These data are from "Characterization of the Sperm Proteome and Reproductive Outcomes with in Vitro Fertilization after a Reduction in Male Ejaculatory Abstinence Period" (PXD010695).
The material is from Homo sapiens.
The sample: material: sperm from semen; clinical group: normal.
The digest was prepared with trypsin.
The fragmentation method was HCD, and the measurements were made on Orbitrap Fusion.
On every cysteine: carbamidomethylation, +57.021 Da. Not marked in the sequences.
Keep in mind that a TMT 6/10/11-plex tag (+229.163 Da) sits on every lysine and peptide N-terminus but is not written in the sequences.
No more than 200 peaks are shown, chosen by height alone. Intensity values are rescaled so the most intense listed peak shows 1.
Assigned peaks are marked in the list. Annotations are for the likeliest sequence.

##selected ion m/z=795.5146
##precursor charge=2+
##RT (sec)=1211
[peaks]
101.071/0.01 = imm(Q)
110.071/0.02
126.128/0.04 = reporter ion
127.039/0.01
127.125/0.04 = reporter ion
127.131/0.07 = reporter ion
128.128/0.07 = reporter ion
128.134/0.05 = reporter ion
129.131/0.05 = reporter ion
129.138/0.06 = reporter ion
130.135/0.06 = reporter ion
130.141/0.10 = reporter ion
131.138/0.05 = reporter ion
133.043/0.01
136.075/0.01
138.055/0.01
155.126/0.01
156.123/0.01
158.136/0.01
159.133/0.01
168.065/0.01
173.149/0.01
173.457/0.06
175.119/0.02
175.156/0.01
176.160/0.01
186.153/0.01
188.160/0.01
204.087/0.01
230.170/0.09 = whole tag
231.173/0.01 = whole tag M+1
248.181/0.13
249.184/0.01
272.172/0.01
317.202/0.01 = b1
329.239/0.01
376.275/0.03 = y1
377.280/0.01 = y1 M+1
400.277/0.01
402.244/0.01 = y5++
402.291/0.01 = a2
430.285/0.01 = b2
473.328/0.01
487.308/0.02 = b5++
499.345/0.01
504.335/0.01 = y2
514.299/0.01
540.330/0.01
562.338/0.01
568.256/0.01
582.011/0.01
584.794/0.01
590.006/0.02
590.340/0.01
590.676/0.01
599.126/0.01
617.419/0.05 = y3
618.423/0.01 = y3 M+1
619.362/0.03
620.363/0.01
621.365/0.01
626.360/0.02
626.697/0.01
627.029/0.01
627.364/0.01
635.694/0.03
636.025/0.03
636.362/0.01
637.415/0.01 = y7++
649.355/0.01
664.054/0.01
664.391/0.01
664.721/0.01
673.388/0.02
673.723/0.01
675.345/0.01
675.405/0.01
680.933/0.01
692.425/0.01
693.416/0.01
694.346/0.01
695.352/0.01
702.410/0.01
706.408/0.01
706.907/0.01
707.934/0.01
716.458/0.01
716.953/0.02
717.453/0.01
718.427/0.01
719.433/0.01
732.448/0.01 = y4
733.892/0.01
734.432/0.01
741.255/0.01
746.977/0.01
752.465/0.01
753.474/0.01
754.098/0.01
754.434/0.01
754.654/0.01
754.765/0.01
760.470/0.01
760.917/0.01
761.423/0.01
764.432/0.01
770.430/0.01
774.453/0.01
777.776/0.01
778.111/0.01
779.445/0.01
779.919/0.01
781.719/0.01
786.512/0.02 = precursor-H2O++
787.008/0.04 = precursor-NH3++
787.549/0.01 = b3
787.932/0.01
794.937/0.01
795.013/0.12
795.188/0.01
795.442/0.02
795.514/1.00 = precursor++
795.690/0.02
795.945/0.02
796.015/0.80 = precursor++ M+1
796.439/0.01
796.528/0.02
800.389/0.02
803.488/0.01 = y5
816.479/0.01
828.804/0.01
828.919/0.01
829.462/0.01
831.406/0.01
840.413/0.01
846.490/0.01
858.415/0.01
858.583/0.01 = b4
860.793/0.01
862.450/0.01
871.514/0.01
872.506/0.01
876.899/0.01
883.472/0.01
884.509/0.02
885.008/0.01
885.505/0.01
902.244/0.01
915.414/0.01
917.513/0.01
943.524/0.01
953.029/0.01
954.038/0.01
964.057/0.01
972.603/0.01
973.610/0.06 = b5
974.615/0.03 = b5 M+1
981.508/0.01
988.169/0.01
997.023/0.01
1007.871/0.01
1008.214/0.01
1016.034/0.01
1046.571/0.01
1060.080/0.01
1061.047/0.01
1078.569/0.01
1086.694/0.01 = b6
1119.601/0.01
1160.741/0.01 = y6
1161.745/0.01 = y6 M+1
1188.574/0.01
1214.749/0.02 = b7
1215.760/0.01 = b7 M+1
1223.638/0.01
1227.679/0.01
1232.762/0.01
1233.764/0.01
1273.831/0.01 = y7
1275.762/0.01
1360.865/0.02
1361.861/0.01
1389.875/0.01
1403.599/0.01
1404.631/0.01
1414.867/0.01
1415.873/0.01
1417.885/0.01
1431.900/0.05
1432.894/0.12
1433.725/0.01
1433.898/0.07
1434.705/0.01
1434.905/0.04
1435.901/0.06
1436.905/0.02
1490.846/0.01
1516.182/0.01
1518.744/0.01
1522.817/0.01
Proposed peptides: {"SLKADLQK": "secure"}
Precursor error: +1.6 ppm
Matched intensity: 61%
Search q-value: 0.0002
Taxon: Homo sapiens
Order not shown by the fragments: none